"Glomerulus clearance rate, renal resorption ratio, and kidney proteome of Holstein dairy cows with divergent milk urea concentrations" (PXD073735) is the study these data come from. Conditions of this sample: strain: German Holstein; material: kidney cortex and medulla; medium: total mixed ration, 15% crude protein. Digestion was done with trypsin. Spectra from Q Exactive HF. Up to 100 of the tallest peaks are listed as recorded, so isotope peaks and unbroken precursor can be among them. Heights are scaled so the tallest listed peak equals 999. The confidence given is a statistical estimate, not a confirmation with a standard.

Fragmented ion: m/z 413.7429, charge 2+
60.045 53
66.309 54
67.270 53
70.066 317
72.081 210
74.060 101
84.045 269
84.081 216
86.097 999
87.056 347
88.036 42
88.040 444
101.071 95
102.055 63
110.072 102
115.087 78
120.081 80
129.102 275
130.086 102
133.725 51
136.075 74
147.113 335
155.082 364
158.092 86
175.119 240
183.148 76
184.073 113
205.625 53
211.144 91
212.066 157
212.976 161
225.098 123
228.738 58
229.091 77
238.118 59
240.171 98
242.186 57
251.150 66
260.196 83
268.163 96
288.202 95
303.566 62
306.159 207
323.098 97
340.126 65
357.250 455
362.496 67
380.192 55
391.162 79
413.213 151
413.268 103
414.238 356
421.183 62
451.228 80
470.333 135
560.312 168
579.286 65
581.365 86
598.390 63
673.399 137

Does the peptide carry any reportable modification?
No modification to report.

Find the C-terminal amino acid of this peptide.
Lysine, i.e. K.

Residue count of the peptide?
Residue count: 7.

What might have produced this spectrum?
- NNQLPLK - 0.99

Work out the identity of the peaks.
86.097,immonium L/I
357.250,y3
87.056,a1
147.113,y1
70.066,immonium P
129.102,y1-H2O
84.045,immonium Q-NH3
84.081,immonium K-NH3
212.066,b2-NH3
470.333,y4
130.086,y1-NH3
101.071,immonium Q
581.365,y5-NH3
260.196,y2
229.091,b2
340.126,b3-NH3
598.390,y5
242.186,y2-H2O
Likely interfering peptide: IHEAQIQDMR (3+, m/z 414.21): y1 175.119, b2 251.150, y2 306.159, b3 380.192, y3 421.183, b4 451.228, b5 579.286